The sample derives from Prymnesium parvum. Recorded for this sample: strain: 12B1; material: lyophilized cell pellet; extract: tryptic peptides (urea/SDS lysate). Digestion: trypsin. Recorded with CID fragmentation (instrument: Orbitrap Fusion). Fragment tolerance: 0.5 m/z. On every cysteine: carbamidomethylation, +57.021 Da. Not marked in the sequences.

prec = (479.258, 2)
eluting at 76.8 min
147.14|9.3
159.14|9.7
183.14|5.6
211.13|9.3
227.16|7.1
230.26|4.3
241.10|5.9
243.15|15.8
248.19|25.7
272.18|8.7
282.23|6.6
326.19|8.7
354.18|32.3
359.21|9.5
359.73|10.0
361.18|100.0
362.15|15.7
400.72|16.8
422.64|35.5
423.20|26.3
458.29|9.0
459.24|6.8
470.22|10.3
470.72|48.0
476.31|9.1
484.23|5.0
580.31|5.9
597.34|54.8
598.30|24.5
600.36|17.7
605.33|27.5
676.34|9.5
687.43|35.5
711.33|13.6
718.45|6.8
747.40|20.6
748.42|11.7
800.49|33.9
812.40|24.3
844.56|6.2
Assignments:
  361.18 y2
  597.34 b6
  470.72 precursor-H2O++
  422.64 y7++
  598.30 b6 isotope
  747.40 y6
  362.15 y2 isotope
  748.42 y6 isotope
  159.14 Imm-W
  676.34 y5
  211.13 b2
  476.31 y3
  458.29 y3-H2O
  282.23 b3
  844.56 y7
  580.31 b6-NH3
  183.14 a2
Shortlist: {"LPASLDWR": "confident"}
Mods: none
Calculated mass: 956.5080 Da
Matched intensity: 51%
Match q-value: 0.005
Protein match: Uncharacterized protein (AB1Y20_023133, A0AB34JD76)
Protein positions: 118-125
Precursor neutral mass: 956.501 Da
Specificity: one end was not made by the enzyme
Order not shown by the fragments: S4-L5, W7-R8